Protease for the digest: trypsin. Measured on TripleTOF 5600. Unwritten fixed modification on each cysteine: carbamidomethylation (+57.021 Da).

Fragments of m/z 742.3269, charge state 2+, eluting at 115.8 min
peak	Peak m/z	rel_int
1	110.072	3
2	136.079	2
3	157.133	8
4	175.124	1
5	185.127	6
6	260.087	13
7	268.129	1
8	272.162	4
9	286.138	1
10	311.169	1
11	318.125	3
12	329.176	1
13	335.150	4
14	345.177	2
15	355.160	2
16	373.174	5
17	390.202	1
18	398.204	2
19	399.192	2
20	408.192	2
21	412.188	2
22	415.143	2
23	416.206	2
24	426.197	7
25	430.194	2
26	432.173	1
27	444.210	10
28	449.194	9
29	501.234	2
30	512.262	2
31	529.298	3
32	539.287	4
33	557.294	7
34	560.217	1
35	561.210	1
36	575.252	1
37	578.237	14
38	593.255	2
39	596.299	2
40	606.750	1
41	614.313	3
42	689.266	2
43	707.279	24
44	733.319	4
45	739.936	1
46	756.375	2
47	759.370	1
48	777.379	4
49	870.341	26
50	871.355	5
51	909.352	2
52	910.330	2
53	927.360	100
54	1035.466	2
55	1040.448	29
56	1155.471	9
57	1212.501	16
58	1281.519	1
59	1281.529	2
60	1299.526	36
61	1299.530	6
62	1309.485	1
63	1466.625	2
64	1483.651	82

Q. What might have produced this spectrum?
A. ALSGDLGYEENCR
Confidence in the match: 0.99

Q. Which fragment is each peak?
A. 157.133 a2, 185.127 b2, 260.087 int(SGD), 272.162 b3, 286.138 int(GDL), 311.169 b4-18, 318.125 y2-17, 335.150 y2, 373.174 int(LSGD), 426.197 b5-18, 432.173 y3-17, 444.210 b5, 449.194 y3, 529.298 a6, 539.287 b6-18, 557.294 b6, 561.210 y4-17, 578.237 y4, 596.299 b7-18, 606.750 y10^2, 614.313 b7, 689.266 y5-18, 707.279 y5, 733.319 precursor-18^2, 759.370 b8-18, 777.379 b8, 870.341 y6, 909.352 y7-18, 910.330 y7-17, 927.360 y7, 1035.466 b10, 1040.448 y8, 1155.471 y9, 1212.501 y10, 1281.519 y11-18, 1299.526 y11, 1483.651 precursor